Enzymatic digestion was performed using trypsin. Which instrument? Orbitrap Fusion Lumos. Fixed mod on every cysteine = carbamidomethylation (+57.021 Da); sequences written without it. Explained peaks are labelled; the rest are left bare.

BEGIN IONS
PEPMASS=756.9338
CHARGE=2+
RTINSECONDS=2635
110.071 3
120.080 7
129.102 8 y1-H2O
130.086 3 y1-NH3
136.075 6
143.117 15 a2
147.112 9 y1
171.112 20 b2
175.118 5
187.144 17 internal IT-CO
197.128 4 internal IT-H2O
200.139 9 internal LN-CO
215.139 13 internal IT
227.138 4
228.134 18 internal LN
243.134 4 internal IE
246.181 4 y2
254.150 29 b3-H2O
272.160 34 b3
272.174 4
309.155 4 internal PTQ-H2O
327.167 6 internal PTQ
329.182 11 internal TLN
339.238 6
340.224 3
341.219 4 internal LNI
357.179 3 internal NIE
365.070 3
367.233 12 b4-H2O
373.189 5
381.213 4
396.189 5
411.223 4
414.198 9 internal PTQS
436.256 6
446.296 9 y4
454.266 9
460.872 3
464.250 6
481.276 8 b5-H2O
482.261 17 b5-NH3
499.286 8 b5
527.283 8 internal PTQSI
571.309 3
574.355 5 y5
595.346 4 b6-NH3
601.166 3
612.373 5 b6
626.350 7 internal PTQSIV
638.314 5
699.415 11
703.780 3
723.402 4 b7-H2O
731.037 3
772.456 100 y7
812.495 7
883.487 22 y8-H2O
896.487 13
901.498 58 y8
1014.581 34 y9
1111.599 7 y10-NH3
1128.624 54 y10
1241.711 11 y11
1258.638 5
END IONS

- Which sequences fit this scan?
  GITLNIEPTQSIVK
ID confidence: 99%

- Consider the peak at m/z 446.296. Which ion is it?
  You are looking at y4 at m/z 446.296, which corresponds to the last 4 residues (SIVK), charge 1+.

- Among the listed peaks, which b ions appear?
  b2, b3, b5 and b6.

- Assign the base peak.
  The ion observed at m/z 772.456 is y7. It represents the last 7 residues (PTQSIVK), charge 1+.

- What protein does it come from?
  histidine kinase (PIOMA14_I_0352, A0A0S3UH54), residues 597 to 610 (not unique: other genes encoding it, 11).